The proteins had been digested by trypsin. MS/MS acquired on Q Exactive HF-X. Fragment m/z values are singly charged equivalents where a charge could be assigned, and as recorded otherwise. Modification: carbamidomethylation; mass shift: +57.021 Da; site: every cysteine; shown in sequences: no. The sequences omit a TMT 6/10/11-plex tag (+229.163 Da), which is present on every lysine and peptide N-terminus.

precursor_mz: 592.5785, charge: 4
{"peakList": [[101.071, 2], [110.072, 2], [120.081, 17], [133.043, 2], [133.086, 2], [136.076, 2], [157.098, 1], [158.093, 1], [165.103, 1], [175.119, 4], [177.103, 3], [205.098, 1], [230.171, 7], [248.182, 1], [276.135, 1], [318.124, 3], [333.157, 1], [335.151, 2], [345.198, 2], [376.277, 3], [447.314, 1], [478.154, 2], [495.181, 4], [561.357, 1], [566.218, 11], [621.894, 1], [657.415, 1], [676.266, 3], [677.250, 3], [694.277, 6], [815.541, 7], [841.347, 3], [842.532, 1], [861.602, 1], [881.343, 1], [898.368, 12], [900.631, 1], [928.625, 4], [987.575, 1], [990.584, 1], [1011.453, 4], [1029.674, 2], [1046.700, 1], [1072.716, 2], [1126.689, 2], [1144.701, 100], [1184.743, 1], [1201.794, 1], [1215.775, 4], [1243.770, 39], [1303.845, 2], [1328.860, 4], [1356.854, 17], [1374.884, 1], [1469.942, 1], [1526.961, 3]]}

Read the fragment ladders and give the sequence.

Precursor m/z 592.5785, charge 4+, neutral mass 2366.285 Da.

We read the y series from the C-terminus, starting from water plus a proton (19.018):
y1 175.119: +156.101 = R
y2 335.151: +160.032 = C(+57.02)
y3 495.181: +160.030 = C(+57.02)
y4 566.218: +71.037 = A
y5 694.277: +128.059 = Q
y6 841.347: +147.070 = F
y7 898.368: +57.021 = G
y8 1011.453: +113.085 = L/I
Difference between MH+ and the last y ion: 1355.84 = an open gap

b series (read from the N-terminus; start 1.007, a proton):
b1 345.198: +344.191 = D with the terminal +229.16
b3 815.541: +470.343 = possibly K(+229.16) + L/I (order not shown)
b4 928.625: +113.084 = L/I
b5 1029.674: +101.049 = T
b6 1144.701: +115.027 = D
b7 1243.770: +99.069 = V
b8 1356.854: +113.084 = L/I
b9 1469.942: +113.088 = L/I
b10 1526.961: +57.019 = G

Partial sequence: D[gap 470.343]LTDVLLGFQACCR. Mass does not tell L from I, so L stands for either.

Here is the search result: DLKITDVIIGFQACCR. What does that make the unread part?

- LK[+229.1629]: calculated 470.342, observed 470.343
Calculated mass 2366.286 Da; observed 2366.285 Da.

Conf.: 99%
Peak assignments: 101.071 (immonium Q), 120.081 (immonium F), 133.043 (immonium C(cam)), 158.093 (y1-NH3), 175.119 (y1), 177.103 (internal GF-CO), 205.098 (internal GF), 230.171 (tag ion), 276.135 (internal FQ), 318.124 (y2-NH3), 333.157 (internal GFQ), 335.151 (y2), 345.198 (b1), 478.154 (y3-NH3), 495.181 (y3), 566.218 (y4), 677.250 (y5-NH3), 694.277 (y5), 815.541 (b3), 841.347 (y6), 881.343 (y7-NH3), 898.368 (y7), 900.631 (a4), 928.625 (b4), 1011.453 (y8), 1029.674 (b5), 1126.689 (b6-H2O), 1144.701 (b6), 1215.775 (a7), 1243.770 (b7), 1328.860 (a8), 1356.854 (b8), 1469.942 (b9), 1526.961 (b10)